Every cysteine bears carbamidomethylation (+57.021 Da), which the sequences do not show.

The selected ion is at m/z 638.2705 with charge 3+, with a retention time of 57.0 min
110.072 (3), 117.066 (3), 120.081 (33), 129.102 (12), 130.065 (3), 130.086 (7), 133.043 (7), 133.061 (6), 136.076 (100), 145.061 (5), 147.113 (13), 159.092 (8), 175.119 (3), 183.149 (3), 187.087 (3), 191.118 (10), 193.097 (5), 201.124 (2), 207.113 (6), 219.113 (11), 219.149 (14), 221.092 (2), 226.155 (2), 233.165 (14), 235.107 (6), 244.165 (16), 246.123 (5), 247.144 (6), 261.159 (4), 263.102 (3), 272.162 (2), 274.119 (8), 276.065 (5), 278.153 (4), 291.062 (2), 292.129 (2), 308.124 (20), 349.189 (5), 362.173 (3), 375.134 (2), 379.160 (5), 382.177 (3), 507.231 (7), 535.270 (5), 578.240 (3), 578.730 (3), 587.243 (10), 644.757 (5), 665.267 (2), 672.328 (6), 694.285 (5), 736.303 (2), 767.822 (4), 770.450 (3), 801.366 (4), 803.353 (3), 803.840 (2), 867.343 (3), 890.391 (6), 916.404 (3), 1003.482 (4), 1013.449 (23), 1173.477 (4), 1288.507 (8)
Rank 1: SGYAFVDCPDEHWAMK
Conf.: 0.99
Molecular formula: C85H117N21O26S2 | Calculated mass: 1911.7920 Da | Precursor mass error: -1.2 ppm | Matched intensity: 80% | Cleavages seen: 14 of 15 | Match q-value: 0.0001 | Organism: Mus musculus | Stretches of unproven order: S1-G2
Assignments: imm. H at 110.072 | a2 at 117.066 | imm. F at 120.081 | y1-H2O at 129.102 | y1-NH3 at 130.086 | imm. C(cam) at 133.043 | imm. Y at 136.076 | b2 at 145.061 | y1 at 147.113 | imm. W at 159.092 | int AF-CO at 191.118 | int GY-CO at 193.097 | int YA-CO at 207.113 | int AF at 219.113 | int FV-CO at 219.149 | int GY at 221.092 | int YA at 235.107 | int FV at 247.144 | int DC at 276.065 | y2 at 278.153 | int GYA at 292.129 | b3 at 308.124 | y3 at 349.189 | int FVD at 362.173 | int VDC at 375.134 | b4 at 379.160 | int YAF at 382.177 | y8++ at 507.231 | y4 at 535.270 | y9-H2O++ at 578.240 | y9-NH3++ at 578.730 | y9++ at 587.243 | y10++ at 644.757 | int PDEHW at 665.267 | y5 at 672.328 | y11++ at 694.285 | int PDEHWA at 736.303 | y12++ at 767.822 | y6 at 801.366 | y7 at 916.404 | y8 at 1013.449 | y9 at 1173.477 | y10 at 1288.507

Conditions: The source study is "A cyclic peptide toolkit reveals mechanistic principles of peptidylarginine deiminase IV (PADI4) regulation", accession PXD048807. The analysed material came from Mus musculus. Recorded for this sample: strain: E14 mouse embryonic stem cells; material: cell lysate; genotype: stable expression of human PADI4; extract: cyclic peptide pull-down. Protein digestion was performed with trypsin. Acquisition details: instrument Q Exactive, fragmentation HCD.